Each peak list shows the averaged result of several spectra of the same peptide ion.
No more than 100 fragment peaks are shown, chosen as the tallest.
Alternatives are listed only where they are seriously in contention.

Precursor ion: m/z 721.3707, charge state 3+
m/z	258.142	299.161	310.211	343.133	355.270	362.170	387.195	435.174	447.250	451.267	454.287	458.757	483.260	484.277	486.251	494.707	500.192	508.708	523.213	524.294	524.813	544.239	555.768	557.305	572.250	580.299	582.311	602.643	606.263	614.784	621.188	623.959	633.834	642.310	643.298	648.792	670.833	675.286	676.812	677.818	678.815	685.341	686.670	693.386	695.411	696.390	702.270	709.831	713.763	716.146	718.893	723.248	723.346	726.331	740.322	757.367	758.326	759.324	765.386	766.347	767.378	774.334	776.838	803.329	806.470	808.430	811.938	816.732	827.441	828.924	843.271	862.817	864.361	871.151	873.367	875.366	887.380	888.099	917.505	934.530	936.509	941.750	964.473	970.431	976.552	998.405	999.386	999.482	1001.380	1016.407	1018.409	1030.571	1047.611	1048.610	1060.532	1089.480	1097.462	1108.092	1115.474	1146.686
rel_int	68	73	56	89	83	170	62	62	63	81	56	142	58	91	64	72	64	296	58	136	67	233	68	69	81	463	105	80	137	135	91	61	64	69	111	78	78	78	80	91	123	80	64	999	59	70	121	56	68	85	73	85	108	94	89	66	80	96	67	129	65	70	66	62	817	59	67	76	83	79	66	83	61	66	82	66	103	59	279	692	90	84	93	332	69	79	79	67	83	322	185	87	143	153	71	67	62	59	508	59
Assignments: 451.27 y3 +LYR; 580.30 y4 +E; 693.39 y5 +L; 806.47 y6 +I; 934.53 y7 +Q; 1047.61 y8 +L; 1146.69 y9 +V; 643.30 b6; 758.33 b7 +D; 1016.41 b9 +EE; 508.71 b9^2; 1115.47 b10 +V; 614.78 b11^2 +L; 678.82 b12^2 +Q; 917.51 y7-17; 458.76 y7-18^2; 740.32 b7-18; 998.41 b9-18; 999.39 b9-17; 500.19 b9-17^2; 1097.46 b10-18; 606.26 b11-17^2; 258.14 int. KE; 484.28 int. QILE; 1048.61 y8 isotope
Proposed sequence: ANKEEADEEVLQILELYR (prob. 99%)
Modified residues: none; Molecular formula: C94H152N24O34; Calculated monoisotopic mass: 2161.0903 Da; Matched intensity: 49%; Backbone bonds with an ion: 9 of 17

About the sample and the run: Sample: Zea mays. These are CID spectra.